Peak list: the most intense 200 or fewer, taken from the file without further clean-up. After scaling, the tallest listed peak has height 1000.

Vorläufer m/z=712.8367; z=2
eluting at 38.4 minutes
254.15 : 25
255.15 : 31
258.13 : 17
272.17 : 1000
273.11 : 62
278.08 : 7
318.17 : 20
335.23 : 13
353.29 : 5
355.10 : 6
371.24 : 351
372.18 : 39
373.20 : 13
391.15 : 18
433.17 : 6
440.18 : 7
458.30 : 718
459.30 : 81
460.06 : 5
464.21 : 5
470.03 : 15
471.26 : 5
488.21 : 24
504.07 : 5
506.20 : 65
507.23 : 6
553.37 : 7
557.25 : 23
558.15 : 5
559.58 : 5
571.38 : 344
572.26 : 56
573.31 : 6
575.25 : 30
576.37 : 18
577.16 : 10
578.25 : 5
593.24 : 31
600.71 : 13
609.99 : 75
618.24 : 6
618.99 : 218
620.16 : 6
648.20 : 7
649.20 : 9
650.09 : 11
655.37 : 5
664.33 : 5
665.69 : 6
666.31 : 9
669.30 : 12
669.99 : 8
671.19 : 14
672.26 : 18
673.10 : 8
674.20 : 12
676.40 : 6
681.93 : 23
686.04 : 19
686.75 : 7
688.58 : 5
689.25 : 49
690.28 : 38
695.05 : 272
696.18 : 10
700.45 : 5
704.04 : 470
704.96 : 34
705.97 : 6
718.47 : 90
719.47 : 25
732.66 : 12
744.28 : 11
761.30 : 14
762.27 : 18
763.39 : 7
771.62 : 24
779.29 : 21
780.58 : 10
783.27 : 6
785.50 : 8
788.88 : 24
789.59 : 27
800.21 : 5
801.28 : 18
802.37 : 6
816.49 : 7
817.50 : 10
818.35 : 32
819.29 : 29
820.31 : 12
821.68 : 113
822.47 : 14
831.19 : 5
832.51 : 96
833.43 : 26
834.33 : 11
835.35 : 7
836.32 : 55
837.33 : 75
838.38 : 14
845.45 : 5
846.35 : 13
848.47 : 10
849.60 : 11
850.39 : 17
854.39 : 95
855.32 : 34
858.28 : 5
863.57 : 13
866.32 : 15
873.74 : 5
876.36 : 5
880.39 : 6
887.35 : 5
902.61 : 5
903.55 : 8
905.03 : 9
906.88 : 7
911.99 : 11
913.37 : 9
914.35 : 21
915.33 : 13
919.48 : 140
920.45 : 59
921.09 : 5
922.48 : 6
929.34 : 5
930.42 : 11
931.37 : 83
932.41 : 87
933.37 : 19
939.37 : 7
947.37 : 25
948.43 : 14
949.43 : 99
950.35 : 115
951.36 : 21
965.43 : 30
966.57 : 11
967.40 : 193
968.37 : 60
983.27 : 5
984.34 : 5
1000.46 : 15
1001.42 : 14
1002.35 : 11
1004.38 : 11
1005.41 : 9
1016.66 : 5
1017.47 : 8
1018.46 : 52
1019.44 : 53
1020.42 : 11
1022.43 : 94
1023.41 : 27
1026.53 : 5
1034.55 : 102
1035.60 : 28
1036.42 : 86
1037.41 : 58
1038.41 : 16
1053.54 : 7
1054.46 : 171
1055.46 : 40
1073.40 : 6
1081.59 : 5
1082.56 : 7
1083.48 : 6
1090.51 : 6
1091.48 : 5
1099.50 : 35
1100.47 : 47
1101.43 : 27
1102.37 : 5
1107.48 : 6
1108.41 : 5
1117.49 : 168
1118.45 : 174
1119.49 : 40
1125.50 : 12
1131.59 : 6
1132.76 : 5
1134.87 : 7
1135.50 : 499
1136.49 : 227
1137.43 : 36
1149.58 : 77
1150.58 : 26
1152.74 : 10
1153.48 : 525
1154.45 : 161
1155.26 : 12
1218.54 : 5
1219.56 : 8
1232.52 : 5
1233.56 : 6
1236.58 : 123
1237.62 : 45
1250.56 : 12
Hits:
1) STSDDSNFLSVPR (near certain, 99%)
Molecular formula: C59H93N17O24 | Monoisotopic mass: 1423.6579 Da | Precursor error: +0.6 ppm | Intensity explained: 67% | Cleavages seen: 10 of 12 | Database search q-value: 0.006 | From protein: Isthmin-1 (Ism1, A2ATD1) | Residues: 172-184 | Organism: Mus musculus | Observed mass: 1423.659 Da | Specificity: one end was not made by the enzyme | Residues whose order the peaks leave open: S1-T2, P12-R13
Marked peaks: y2+ (272.17); y3+ (371.24); y4+ (458.30); y5+ (571.38); y6+ (718.47); y7+ (832.51); y8+ (919.48); y9+ (1034.55); y10+ (1149.58); y11+ (1236.58); y11++ (618.99); b5+ (506.20); b6+ (593.24); b8+ (854.39); b9+ (967.40); b10+ (1054.46); b11+ (1153.48); y2-H2O+ (254.15); y2-NH3+ (255.15); b5-H2O+ (488.21); b7-H2O+ (689.25); b8-H2O+ (836.32); b8-NH3+ (837.33); b9-H2O+ (949.43); b9-NH3+ (950.35); b10-H2O+ (1036.42); b11-H2O+ (1135.50); precursor-H2O++ (704.04); y3+ isotope (372.18); y4+ isotope (459.30); b5+ isotope (507.23); y5+ isotope (572.26); y6+ isotope (719.47); y7+ isotope (833.43); b8-NH3+ isotope (838.38); b8+ isotope (855.32); y8+ isotope (920.45); b9-NH3+ isotope (951.36); b9+ isotope (968.37); y9+ isotope (1035.60); b10+ isotope (1055.46); y10+ isotope (1150.58); b11+ isotope (1154.45); y11+ isotope (1237.62)

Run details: The biological source of the sample is Mus musculus. Recorded for this sample: material: purified recombinant protein (ISM1-His); genotype: recombinant His-tagged Ism1; method: LC-MS, 6220 time-of-flight. Digest: trypsin. The fragmentation method was CID. MS2 resolution: low (0.5 m/z tolerance).